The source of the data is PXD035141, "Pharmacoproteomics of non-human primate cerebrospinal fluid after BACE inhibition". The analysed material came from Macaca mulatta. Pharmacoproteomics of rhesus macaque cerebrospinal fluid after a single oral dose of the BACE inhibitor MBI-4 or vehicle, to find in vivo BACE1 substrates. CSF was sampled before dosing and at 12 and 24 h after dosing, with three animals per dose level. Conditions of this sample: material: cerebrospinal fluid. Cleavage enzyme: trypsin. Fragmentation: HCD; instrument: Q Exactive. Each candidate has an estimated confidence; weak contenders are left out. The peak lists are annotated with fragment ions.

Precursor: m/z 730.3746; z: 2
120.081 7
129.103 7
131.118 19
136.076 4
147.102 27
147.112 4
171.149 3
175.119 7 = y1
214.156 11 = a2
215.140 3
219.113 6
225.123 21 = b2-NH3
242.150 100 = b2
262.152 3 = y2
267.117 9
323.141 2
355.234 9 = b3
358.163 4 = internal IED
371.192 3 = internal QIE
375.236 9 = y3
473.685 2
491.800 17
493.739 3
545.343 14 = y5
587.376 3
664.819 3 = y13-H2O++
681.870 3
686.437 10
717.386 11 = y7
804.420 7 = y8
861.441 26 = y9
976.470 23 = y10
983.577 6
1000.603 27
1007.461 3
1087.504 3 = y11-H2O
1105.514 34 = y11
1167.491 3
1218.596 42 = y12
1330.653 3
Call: IQIEDGSGDAVLSR - 99%
Calculated monoisotopic mass: 1458.7314 Da
Precursor mass error: +2.2 ppm
Share of listed intensity explained: 65%
Backbone bonds with an ion: 10 of 13
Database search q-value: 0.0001
Order not shown by the fragments: I1-Q2, G8-D9, A10-V11